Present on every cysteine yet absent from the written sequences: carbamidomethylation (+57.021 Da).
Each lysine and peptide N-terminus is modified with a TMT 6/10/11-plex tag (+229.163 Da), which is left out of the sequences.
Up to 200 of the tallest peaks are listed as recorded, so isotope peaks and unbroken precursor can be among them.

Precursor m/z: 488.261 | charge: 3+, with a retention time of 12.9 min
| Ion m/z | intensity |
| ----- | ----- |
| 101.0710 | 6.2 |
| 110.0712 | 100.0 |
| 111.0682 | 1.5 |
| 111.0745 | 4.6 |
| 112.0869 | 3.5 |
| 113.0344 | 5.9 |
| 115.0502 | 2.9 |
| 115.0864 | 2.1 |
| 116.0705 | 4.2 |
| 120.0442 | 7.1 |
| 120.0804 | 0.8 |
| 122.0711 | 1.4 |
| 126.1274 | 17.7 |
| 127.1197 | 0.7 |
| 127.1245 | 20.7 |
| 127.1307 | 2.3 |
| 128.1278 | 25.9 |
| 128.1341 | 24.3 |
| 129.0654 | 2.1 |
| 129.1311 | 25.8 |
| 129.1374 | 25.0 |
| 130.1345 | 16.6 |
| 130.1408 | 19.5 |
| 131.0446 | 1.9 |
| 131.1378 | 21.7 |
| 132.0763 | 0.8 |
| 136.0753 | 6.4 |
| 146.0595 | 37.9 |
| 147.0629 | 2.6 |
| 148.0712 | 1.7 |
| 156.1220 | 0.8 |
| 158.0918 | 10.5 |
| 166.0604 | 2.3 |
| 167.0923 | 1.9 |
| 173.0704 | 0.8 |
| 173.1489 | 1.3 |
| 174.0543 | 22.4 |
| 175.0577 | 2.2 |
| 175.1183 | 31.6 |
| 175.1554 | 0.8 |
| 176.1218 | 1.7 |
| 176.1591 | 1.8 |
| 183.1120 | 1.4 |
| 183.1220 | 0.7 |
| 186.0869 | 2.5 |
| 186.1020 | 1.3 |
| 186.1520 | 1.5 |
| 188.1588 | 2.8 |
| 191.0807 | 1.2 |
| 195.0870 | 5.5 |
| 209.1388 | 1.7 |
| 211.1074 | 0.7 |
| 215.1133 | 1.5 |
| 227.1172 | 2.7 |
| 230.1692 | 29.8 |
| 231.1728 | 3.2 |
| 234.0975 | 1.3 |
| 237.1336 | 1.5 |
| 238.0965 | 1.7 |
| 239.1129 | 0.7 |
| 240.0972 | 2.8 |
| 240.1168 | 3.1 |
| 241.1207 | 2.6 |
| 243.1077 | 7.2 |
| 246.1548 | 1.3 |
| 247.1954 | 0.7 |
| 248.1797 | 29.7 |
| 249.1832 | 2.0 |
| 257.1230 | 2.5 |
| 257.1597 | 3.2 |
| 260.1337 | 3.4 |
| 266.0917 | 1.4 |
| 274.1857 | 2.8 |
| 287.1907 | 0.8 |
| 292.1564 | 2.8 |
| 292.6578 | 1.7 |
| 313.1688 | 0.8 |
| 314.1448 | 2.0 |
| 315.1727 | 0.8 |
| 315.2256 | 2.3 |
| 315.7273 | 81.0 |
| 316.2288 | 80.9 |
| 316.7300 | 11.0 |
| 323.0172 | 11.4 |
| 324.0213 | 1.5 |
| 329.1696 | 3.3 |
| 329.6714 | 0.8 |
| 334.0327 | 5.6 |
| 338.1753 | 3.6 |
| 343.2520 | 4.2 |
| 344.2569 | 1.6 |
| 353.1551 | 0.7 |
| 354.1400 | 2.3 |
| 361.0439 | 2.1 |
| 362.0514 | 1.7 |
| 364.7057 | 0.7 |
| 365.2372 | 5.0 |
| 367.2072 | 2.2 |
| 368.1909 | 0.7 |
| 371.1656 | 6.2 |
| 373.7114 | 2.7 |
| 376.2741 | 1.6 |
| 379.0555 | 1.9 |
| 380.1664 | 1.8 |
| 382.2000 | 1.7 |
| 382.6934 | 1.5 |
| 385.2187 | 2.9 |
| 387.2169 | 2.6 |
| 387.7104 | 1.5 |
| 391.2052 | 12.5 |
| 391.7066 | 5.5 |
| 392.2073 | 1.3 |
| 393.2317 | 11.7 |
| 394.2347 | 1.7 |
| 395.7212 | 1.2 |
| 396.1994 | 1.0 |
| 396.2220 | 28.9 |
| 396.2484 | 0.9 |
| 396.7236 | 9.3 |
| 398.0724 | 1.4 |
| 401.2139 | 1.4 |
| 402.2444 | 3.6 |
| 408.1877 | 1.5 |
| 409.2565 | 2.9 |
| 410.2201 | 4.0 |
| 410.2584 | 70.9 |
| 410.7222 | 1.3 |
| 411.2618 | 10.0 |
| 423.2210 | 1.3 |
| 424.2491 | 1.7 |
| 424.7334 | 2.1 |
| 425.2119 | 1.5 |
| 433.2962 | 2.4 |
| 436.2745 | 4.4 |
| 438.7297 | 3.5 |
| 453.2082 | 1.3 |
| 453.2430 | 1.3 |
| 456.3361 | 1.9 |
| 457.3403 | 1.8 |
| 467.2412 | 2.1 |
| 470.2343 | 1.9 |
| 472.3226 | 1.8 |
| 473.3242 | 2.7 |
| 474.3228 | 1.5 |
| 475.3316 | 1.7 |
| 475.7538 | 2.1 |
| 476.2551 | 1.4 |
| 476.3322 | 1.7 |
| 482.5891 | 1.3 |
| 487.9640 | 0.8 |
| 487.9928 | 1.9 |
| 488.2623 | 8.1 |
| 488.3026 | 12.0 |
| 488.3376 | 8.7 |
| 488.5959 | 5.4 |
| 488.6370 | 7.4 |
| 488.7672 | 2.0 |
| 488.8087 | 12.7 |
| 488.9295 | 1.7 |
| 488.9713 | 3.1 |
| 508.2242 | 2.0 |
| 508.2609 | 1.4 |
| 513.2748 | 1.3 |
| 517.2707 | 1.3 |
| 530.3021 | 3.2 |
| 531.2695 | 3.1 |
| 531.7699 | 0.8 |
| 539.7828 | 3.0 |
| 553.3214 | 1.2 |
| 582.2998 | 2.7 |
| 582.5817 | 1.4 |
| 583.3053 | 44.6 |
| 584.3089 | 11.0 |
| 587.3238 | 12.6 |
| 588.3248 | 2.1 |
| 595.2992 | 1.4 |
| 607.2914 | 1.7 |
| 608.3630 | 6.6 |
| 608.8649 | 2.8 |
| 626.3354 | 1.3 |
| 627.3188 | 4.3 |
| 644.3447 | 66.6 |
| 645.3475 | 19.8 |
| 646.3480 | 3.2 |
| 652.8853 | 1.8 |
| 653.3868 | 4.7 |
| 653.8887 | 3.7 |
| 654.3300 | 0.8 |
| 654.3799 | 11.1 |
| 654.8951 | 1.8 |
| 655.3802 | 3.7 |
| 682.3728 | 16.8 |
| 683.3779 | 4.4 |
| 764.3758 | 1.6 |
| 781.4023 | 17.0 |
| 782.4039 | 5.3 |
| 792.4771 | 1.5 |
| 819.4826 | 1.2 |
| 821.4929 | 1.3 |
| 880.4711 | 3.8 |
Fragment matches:
101.0710  immonium Q
110.0712  immonium H
111.0745  immonium H iso1
112.0869  immonium R-NH3
115.0502  GG internal
126.1274  reporter ion
127.1197  reporter ion
127.1245  reporter ion
127.1307  reporter ion
128.1278  reporter ion
128.1341  reporter ion
129.1311  reporter ion
129.1374  reporter ion
130.1345  reporter ion
130.1408  reporter ion
131.1378  reporter ion
136.0753  immonium Y
158.0918  y1-NH3
167.0923  HG-CO internal
175.1183  y1
176.1218  y1 iso1
186.0869  GQ internal
195.0870  HG internal
209.1388  VH-CO internal
230.1692  whole tag
231.1728  whole tag iso1
237.1336  VH internal
243.1077  GGQ internal
257.1230  QQ internal
257.1597  y2-NH3
274.1857  y2
314.1448  GQQ internal
365.2372  a1
371.1656  GGQQ internal
380.1664  HGGQ internal
382.6934  y7-NH3^2+
385.2187  y3-NH3
391.2052  y7^2+
391.7066  y7^2+ iso1
392.2073  y7^2+ iso2
393.2317  b1
394.2347  b1 iso1
401.2139  b4-H2O^2+
402.2444  y3
410.2201  b4^2+
410.7222  b4^2+ iso1
438.7297  b5^2+
467.2412  b6^2+
482.5891  p-NH3^3+
488.2623  p^3+
488.5959  p^3+ iso1
513.2748  y4-NH3
530.3021  y4
531.2695  b7^2+
531.7699  b7^2+ iso1
583.3053  b2
584.3089  b2 iso1
587.3238  y5
588.3248  y5 iso1
595.2992  b8^2+
627.3188  y6-NH3
644.3447  y6
645.3475  y6 iso1
646.3480  y6 iso2
654.3799  a3
655.3802  a3 iso1
682.3728  b3
683.3779  b3 iso1
764.3758  y7-NH3
781.4023  y7
782.4039  y7 iso1
880.4711  y8
Peptide candidates:
* YW(kyn)VHGGQQVR - fairly confident, 90%
Modified residues: oxidation to kynurenine on W2
Formula: C63[13C]4H100N19[15N]O17
Share of listed intensity explained: 53%
Backbone bonds with an ion: 9 of 9
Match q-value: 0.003
From protein: Biotin--protein ligase (Hlcs, Q920N2)
Taxon: Mus musculus
Precursor neutral mass: 1461.761 Da
Order not fixed by the main ion series: none

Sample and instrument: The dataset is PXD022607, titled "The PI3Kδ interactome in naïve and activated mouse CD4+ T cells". Organism of origin: Mus musculus. The enzyme used for digestion was trypsin. Instrument and fragmentation method: Q Exactive Plus, HCD.